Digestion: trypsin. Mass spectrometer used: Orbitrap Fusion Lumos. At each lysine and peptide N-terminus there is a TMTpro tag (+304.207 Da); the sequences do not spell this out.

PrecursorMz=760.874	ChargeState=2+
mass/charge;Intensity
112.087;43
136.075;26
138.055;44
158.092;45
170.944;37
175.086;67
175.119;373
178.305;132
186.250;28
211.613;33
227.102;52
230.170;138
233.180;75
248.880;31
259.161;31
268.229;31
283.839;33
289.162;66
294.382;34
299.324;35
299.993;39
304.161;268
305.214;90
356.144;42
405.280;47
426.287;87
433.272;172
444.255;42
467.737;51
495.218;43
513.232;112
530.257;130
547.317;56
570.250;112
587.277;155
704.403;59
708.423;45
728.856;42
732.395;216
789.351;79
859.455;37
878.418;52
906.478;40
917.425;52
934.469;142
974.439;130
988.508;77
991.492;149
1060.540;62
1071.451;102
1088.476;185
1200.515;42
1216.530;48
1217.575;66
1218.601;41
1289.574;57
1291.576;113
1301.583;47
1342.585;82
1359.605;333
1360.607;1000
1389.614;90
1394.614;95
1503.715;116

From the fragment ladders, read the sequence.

Precursor: m/z 760.874; charge: 2+; neutral mass: 1519.733 Da.

y ladder (C-terminus first), start = water + proton (19.018):
y1 175.119: +156.101 = R
y2 304.161: +129.042 = E
y4 530.257: +226.096 = a mass that would fit E + P
y5 587.277: +57.020 = G
y? 789.351: +202.074 = a mass that would fit A + M, or C + V, or D + S
y? 974.439: +185.088 = a mass that would fit A + N, or G + Q
y? 1088.476: +114.037 = N
Spacing between the final y ion and MH+: 432.26 = Q with the terminal +304.21

With a proton (1.007) as the starting point, the b ladder from the N-terminus reads:
b1 433.272: +432.265 = Q with the terminal +304.21
b2 547.317: +114.045 = N
b4 732.395: +185.078 = a mass that would fit A + N, or G + Q
b? 934.469: +202.074 = a mass that would fit A + M, or C + V, or D + S
b? 991.492: +57.023 = G
b? 1217.575: +226.083 = a mass that would fit E + P
Final b -> MH+ less water: 285.16 = a mass that would fit E + R, or V + W

So far the sequence reads QN<185.078><202.074>G<226.083>ER, with masses in place of the unread parts.

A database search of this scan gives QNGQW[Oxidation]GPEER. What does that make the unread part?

185.078 Da is GQ, whose residues add up to 185.080.
202.074 Da is W[Oxidation], whose residues add up to 202.074.
226.083 Da is PE, whose residues add up to 226.095.
Calculated mass 1519.734 Da; observed 1519.733 Da.

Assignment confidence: probable
Matched peaks: {"175.119": "y1", "304.161": "y2", "530.257": "y4", "587.277": "y5", "789.351": "y6", "974.439": "y8", "1088.476": "y9", "433.272": "b1", "547.317": "b2", "732.395": "b4", "934.469": "b5", "991.492": "b6", "1217.575": "b8", "158.092": "y1-NH3", "513.232": "y4-NH3", "570.250": "y5-NH3", "1071.451": "y9-NH3", "405.280": "a1", "704.403": "a4", "906.478": "a5", "227.102": "PE internal", "356.144": "PEE internal", "112.087": "imm(R-NH3)", "305.214": "tag ion"}